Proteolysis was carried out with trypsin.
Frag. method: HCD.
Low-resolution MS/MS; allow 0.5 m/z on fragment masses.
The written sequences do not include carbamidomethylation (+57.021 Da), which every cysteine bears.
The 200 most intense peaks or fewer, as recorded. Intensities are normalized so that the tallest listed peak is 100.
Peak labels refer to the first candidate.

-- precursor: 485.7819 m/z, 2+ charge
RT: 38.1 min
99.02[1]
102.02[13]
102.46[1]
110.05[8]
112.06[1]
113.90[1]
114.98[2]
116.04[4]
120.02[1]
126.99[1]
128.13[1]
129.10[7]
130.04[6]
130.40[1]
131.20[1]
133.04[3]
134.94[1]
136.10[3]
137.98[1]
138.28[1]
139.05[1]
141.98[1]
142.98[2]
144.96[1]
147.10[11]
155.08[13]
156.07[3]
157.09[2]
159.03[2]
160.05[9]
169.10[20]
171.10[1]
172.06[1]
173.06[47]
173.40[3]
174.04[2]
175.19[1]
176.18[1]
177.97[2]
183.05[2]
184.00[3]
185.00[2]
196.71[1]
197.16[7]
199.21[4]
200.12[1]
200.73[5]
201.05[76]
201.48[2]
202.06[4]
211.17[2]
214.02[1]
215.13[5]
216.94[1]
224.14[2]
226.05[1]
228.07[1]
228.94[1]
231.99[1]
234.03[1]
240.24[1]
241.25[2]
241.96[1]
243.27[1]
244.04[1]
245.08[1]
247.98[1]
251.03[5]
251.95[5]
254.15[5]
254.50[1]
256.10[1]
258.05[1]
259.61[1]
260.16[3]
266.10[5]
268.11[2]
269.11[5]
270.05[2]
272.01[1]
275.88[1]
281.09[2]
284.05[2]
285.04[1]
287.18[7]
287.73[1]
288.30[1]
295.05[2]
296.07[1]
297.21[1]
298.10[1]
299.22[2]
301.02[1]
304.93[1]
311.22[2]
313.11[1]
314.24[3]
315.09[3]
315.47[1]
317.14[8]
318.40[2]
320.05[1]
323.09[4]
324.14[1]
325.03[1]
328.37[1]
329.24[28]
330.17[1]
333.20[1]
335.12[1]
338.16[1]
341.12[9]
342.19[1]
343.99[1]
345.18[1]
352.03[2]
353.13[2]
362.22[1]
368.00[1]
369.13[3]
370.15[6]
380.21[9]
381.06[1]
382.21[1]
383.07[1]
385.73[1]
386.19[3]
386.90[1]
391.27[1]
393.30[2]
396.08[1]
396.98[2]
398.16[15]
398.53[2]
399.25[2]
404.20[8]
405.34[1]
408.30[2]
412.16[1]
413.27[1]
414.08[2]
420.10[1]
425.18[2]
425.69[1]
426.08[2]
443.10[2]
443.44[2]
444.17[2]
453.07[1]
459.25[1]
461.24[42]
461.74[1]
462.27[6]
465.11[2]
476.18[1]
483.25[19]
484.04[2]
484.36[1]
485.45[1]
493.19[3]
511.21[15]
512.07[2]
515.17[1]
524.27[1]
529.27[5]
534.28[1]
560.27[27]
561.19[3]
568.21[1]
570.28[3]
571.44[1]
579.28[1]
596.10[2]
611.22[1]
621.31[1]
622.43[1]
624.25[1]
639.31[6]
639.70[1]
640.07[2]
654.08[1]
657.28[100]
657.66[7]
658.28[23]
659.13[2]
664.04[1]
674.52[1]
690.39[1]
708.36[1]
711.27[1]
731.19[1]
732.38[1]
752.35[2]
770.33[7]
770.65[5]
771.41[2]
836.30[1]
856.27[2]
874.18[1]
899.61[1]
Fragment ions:
- 147.10: y1 +K
- 260.16: y2 +I
- 317.14: y3 +G
- 404.20: y4 +S
- 461.24: y5 +G
- 560.27: y6 +V
- 657.28: y7 +P
- 329.24: y7^2
- 201.05: b2 +AE
- 314.24: b3 +I
- 129.10: y1-H2O
- 639.31: y7-H2O
- 183.05: b2-H2O
- 173.06: a2
- 405.34: y4 isotope
- 561.19: y6 isotope
Peptide candidates:
- AEIPVGSGIK, 99%
PTMs: none
Molecular formula: C43H75N11O14
Monoisotopic mass: 969.5495 Da
Bond coverage: 8 of 9